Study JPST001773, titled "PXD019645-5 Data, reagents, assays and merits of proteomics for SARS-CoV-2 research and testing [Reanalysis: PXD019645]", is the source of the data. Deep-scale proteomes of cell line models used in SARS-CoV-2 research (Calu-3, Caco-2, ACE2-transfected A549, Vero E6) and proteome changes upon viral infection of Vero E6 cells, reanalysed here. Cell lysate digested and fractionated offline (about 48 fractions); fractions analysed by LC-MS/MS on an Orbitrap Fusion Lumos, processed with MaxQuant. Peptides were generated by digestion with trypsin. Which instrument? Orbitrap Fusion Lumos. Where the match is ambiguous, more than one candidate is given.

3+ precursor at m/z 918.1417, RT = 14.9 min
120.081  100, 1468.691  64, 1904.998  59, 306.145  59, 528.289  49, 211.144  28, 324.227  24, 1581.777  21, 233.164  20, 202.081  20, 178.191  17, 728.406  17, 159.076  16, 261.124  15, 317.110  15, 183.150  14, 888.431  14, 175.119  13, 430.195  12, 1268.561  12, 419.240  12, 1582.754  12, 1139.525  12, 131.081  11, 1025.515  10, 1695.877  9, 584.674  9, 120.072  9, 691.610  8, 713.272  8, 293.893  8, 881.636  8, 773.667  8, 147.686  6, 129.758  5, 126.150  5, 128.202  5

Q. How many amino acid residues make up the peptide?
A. The peptide has 24 residues.

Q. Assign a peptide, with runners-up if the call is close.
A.
1) SAFINSDLPIIISIENHC(cam)SLPQQR (99%)

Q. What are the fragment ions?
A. 120.081 imm. F, 131.081 a2, 159.076 b2, 175.119 y1, 183.150 int. LP-CO, 202.081 int. NS, 211.144 int. LP, 306.145 b3, 317.110 int. NSD, 324.227 int. LPI, 430.195 int. INSD, 528.289 y4, 728.406 y6, 888.431 y7, 1139.525 y9, 1268.561 y10, 1468.691 y12, 1581.777 y13, 1904.998 y16